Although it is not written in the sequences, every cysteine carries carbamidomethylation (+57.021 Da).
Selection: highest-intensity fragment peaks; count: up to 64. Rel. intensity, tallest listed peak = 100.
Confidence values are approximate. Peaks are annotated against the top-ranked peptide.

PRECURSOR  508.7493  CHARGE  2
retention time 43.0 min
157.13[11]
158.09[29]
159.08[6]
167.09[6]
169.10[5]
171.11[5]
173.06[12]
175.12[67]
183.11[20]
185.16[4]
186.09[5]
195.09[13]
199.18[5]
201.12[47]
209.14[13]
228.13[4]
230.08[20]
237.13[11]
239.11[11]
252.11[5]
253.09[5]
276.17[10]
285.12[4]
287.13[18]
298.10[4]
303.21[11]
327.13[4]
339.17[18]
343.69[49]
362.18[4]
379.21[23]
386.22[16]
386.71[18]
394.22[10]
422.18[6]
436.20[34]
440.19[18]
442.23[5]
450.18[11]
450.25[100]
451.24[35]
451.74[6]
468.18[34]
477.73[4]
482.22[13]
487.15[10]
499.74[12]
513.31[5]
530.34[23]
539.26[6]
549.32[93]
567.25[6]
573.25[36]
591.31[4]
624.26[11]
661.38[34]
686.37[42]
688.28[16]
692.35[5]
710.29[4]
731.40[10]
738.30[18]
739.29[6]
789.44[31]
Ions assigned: y4 at 450.25, y5 at 549.32, y1 at 175.12, y6++ at 343.69, y6 at 686.37, b5 at 468.18, y1-NH3 at 158.09, y3 at 379.21, b3 at 230.08, a5 at 440.19, internal HV-CO at 209.14, precursor-H2O++ at 499.74, b2 at 173.06, internal HV at 237.13, b5-H2O at 450.18, internal TH at 239.11, y7++ at 394.22, a6 at 539.26, internal GT at 159.08, b6 at 567.25, y9-H2O++ at 442.23, internal VA at 171.11, internal VAG at 228.13, y3-NH3 at 362.18
Assignment: DGGTHVAGFR
Match probability: 99%
Mods: none | Elemental formula: C43H65N15O14 | Precursor error: +0.5 ppm | Matched intensity: 52% | Bonds covered: 7 of 9 | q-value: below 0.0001 | From protein: DNA gyrase subunit B (gyrB, Q5LWU8) | Residues: 285-294 | Species: Ruegeria pomeroyi | Order taken from the database: D1-G2, G8-F9

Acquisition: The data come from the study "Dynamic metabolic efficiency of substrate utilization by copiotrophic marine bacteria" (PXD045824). Organisms in this study: Alteromonas macleodii and Ruegeria pomeroyi DSS-3. The sample: strain: DSS-3; material: cells; medium: acetate. The proteins were cleaved with trypsin. Analysis was carried out on Orbitrap Fusion.